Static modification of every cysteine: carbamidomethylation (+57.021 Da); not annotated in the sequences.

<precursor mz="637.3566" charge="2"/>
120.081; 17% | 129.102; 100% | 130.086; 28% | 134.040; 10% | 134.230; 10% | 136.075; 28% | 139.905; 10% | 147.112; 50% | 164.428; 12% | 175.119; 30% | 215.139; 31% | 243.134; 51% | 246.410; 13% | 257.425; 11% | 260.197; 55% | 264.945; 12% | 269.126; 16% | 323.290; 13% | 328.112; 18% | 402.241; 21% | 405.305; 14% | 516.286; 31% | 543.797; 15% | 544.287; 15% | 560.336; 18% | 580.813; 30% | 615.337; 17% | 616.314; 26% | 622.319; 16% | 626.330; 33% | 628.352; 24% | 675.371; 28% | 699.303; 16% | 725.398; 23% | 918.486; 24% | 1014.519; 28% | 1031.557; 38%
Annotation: 147.112: y1 +K, 260.197: y2 +L, 560.336: y5 +GKD, 675.371: y6 +N[+0.9840], 402.241: y7(2+) +K, 918.486: y8 +D, 1031.557: y9 +L, 516.286: y9(2+), 580.813: y10(2+) +E, 243.134: b2 +IE, 1014.519: b9, 129.102: y1-H2O, 130.086: y1-NH3, 215.139: a2, 628.352: precursor-H2O(2+)
Proposed peptide: IELDKN[+0.9840]GKDLK 0.98
Theoretical neutral mass: 1272.6925 Da
Mass error: +4.8 ppm
Backbone bonds with an ion: 8 of 10
Source protein: Versican core protein (VCAN, A0A6J2E7F5)
Species: Zalophus californianus

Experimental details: Source organism: Zalophus californianus. Conditions of this sample: material: cerebrospinal fluid; setting: stranded animals in rehabilitation, collected post-mortem. The digestion used trypsin. Spectrometer: Orbitrap Fusion Lumos.